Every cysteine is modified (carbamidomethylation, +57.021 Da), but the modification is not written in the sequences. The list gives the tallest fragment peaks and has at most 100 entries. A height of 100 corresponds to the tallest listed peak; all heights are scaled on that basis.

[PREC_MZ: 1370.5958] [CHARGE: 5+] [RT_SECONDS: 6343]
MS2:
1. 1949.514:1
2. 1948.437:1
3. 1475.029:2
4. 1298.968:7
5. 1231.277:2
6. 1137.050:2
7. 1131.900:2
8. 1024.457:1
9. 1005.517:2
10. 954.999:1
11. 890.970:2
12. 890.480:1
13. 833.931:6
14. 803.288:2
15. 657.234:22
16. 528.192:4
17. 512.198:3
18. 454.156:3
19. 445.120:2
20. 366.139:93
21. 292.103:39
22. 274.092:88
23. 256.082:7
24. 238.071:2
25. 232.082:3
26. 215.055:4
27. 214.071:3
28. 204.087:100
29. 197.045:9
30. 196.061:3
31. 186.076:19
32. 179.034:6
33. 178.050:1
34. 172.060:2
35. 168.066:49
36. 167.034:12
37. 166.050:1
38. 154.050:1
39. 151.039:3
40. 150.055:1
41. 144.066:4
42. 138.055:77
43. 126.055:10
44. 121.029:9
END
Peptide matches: not identified

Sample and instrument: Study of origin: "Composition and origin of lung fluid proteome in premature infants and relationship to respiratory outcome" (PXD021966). Organism: Homo sapiens. Sample details: material: blood plasma; clinical group: intubated premature infant with lung injury. Proteins were proteolysed with trypsin. Fragmentation by HCD; spectra measured on Q Exactive.